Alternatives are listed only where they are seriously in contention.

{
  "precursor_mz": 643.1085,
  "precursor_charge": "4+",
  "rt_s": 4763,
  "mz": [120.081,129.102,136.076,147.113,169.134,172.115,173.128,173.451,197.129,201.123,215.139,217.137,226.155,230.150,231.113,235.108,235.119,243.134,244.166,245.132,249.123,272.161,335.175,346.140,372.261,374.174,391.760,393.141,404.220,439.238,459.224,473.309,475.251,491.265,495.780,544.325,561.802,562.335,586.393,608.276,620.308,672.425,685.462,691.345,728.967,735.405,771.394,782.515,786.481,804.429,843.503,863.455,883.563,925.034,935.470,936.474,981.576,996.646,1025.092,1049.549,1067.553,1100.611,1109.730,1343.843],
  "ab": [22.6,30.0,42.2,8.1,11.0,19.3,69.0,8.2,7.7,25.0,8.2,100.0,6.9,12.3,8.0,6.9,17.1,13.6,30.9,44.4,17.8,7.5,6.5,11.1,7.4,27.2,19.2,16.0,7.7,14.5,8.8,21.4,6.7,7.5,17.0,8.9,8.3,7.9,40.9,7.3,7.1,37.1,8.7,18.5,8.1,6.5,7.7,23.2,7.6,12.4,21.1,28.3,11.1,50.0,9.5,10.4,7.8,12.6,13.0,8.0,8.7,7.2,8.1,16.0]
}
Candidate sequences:
1. MLEFSIYNDIPHLLTPVITKPK [firm]
Mods: none
Formula: C121H193N27O32S
Calculated monoisotopic mass: 2568.4026 Da
Observed mass: 2568.405 Da
Residues the ladder does not order: M1-L2, P11-H12
Fragment annotation:
ion	m/z
y1 +K	147.113
y2 +P	244.166
y3 +K	372.261
y4 +T	473.309
y5 +I	586.393
y6 +V	685.462
y7 +P	782.515
y7(2+)	391.760
y8 +T	883.563
y9 +L	996.646
y10 +L	1109.730
y12 +PH	1343.843
y12(2+)	672.425
y13(2+) +I	728.967
y14(2+) +D	786.481
y15(2+) +N	843.503
y16(2+) +Y	925.034
y17(2+) +I	981.576
y18(2+) +S	1025.092
b2 +ML	245.132
b3 +E	374.174
b5 +FS	608.276
y1-H2O	129.102
y2-H2O	226.155
a2	217.137
internal-PV-CO	169.134
internal-SI-CO	173.128
internal-PV	197.129
internal-SI	201.123
internal-LT	215.139
internal-TK	230.150
internal-FS	235.108
internal-PH	235.119
internal-LE	243.134
internal-YND	393.141
internal-PHLLT	562.335
imm. F	120.081
imm. Y	136.076

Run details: Organisms in this study: Sulfurospirillum multivorans and Sulfurospirillum cavolei NBRC 109482. Recorded for this sample: material: cells; extract: crude extract, short SDS gel cleanup. Digested with trypsin. The mass spectrometer used was Orbitrap Fusion, with HCD as the fragmentation method.